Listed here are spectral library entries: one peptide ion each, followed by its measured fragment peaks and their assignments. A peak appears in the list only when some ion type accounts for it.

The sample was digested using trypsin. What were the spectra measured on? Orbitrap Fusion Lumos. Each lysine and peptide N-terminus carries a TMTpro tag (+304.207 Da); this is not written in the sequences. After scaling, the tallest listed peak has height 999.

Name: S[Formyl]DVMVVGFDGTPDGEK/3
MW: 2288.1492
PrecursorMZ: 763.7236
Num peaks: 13
305.214 94 tag ion
420.241 999 b1
425.234 30 y5 2+
451.320 124 y1
535.269 23 b2
634.336 35 b3
637.383 51 y3
752.414 28 y4
765.375 99 b4
849.461 73 y5
864.443 83 b5
963.516 32 b6
1020.536 23 b7
Probability: 90%

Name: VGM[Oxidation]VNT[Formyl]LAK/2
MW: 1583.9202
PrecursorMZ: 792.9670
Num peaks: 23
305.214 59 tag ion
376.288 79 a1
404.282 181 b1
451.319 145 y1
461.304 66 b2
522.356 100 y2
544.338 38 b3-CH4SO
608.341 51 b3
635.441 29 y3
643.410 41 b4-CH4SO
707.405 29 b4
746.471 63 y4-H2O
757.449 48 b5-CH4SO
760.967 999 precursor-CH4SO 2+
821.449 25 b5
878.525 70 y5
886.492 35 b6-CH4SO
977.604 37 y6
999.577 40 b7-CH4SO
1063.581 34 b7
1070.618 53 b8-CH4SO
1117.651 113 y8-CH4SO
1134.616 41 b8
Probability: 90%